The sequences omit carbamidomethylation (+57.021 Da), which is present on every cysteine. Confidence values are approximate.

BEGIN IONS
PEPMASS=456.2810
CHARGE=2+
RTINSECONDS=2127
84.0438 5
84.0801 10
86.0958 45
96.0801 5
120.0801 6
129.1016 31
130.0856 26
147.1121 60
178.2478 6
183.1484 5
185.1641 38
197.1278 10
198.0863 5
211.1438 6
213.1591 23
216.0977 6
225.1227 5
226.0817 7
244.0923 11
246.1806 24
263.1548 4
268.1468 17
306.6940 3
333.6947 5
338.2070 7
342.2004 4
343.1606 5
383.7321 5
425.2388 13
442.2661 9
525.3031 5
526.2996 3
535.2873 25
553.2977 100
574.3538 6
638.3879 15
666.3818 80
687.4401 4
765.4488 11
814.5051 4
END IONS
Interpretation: (+26)-PTISQLVK, high
PTMs: an acetaldehyde adduct on the N-terminus | Theoretical neutral mass: 910.5488 Da | Explained intensity: 86% | Bond coverage: 6 of 7 | Species: Prevotella intermedia
Matched peaks: 84.0438 [imm. Q-NH3] | 84.0801 [imm. K-NH3] | 86.0958 [imm. L/I] | 96.0801 [a1] | 129.1016 [y1-H2O] | 130.0856 [y1-NH3] | 147.1121 [y1] | 185.1641 [int LV-CO] | 197.1278 [a2] | 198.0863 [int SQ-H2O] | 213.1591 [int LV] | 216.0977 [int SQ] | 225.1227 [b2] | 246.1806 [y2] | 338.2070 [b3] | 425.2388 [b4] | 442.2661 [int ISQL] | 525.3031 [a5] | 535.2873 [b5-H2O] | 553.2977 [b5] | 574.3538 [y5] | 638.3879 [a6] | 666.3818 [b6] | 687.4401 [y6] | 765.4488 [b7]

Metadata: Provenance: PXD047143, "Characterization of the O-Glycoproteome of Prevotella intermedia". Sample source (organism): Prevotella intermedia ATCC 25611 = DSM 20706. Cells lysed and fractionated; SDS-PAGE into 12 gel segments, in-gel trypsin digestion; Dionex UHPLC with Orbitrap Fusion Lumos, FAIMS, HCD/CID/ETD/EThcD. Conditions of this sample: strain: ATCC 25611. The digesting enzyme was trypsin. For these measurements the instrument was Orbitrap Fusion Lumos.